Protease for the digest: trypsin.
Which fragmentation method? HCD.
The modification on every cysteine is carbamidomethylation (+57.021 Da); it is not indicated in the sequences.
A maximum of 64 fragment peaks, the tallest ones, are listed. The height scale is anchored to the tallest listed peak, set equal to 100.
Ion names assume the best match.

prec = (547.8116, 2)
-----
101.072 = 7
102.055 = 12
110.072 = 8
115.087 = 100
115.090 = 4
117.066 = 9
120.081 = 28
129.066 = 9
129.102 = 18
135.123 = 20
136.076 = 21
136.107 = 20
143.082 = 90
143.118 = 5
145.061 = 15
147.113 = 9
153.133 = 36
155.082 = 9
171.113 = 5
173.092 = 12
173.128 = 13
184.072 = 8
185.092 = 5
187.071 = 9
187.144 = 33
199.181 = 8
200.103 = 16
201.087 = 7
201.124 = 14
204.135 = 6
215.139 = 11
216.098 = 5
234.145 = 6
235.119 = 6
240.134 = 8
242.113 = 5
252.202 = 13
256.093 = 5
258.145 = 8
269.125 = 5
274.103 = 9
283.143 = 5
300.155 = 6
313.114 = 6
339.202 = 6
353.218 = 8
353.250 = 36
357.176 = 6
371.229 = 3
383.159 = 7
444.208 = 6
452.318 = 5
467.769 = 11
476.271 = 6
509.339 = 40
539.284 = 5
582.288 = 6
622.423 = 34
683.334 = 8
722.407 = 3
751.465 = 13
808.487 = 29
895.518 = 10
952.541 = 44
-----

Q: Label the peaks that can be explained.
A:
115.09  a2
143.08  b2
952.54  y10
509.34  y5
353.25  y3
153.13  y1
622.42  y6
808.49  y8
135.12  y1-H2O
136.11  y1-NH3
200.10  b3
145.06  internal GS
201.12  internal VT
173.13  internal VT-CO
751.47  y7
252.20  y2
102.06  immonium E
467.77  y10-H2O++
895.52  y9
187.07  internal GE
274.10  internal SGE
117.07  internal GS-CO
129.07  internal AG
240.13  internal GVT-H2O
258.15  internal GVT
101.07  internal AG-CO
357.18  internal GELG
300.16  internal GEL
171.11  internal LG
269.13  b4-H2O
143.12  internal LG-CO
256.09  internal SGE-H2O
216.10  internal AGS
452.32  y4
371.23  internal LGVT

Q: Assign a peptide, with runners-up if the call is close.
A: AAGSGELGVTVK(+6)
Confidence in the match: 99%

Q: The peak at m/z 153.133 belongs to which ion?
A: m/z 153.133, ion y1, the last residue (K), charge 1+.

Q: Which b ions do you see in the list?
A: b2 and b3.

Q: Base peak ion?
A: At m/z 115.087 the ion is a2, which denotes the first 2 residues (AA), charge 1+, minus CO.